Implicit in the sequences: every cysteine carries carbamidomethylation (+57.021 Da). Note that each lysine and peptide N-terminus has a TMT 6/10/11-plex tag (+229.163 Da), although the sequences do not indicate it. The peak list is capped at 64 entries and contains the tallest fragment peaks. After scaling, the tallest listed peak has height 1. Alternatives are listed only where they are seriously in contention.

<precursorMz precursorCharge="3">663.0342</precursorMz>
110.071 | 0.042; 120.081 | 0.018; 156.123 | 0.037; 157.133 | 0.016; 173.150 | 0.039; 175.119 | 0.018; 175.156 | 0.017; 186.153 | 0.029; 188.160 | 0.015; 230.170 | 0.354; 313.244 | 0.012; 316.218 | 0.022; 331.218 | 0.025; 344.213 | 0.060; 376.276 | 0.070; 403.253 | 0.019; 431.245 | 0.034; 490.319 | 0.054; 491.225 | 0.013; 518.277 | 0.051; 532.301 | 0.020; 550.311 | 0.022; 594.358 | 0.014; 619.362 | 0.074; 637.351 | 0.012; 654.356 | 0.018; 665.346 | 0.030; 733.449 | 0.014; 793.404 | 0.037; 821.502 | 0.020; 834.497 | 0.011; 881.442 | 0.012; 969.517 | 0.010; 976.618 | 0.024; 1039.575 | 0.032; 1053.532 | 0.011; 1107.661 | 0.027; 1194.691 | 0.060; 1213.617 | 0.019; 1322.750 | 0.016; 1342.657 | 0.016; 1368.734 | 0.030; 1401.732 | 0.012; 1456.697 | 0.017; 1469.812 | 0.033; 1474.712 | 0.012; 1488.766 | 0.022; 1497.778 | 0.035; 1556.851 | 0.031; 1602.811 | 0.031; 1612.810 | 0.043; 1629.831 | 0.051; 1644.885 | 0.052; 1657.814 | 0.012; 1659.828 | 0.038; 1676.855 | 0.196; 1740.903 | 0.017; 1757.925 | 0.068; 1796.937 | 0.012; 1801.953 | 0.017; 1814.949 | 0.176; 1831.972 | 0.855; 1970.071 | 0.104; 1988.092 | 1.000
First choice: NSSFQSMKENK [very high, 99%]
Modifications: only the fixed ones
Chemical formula: C77[13C]12H146N19[15N]3O26S
Calculated monoisotopic mass: 1986.0813 Da
Intensity explained: 25%
Bonds covered: 10 of 10
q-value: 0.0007
Protein: Sulfotransferase 2A1 (SULT2A1, Q06520)
Location: 217-227
Measured neutral mass: 1986.081 Da
Fragment matches:
376.276	y1
490.319	y2
619.362	y3
976.618	y4
1107.661	y5
1194.691	y6
1322.750	y7
1469.812	y8
1556.851	y9
344.213	b1
431.245	b2
518.277	b3
665.346	b4
793.404	b5
1368.734	b8
1497.778	b9
316.218	a1
403.253	a2
637.351	a4
120.081	imm. F
230.170	cleaved tag

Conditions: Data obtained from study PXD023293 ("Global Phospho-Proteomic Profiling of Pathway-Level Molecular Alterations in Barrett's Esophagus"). The biological source of the sample is Homo sapiens. Conditions of this sample: material: esophageal biopsy; multiplexed: Barrett's esophagus, paired adjacent normal and non-Barrett's control biopsies. Digestion: trypsin. The instrument in this experiment was Q Exactive HF-X. Multiply charged fragments may be listed at their singly charged m/z, since the data were charge-deconvoluted.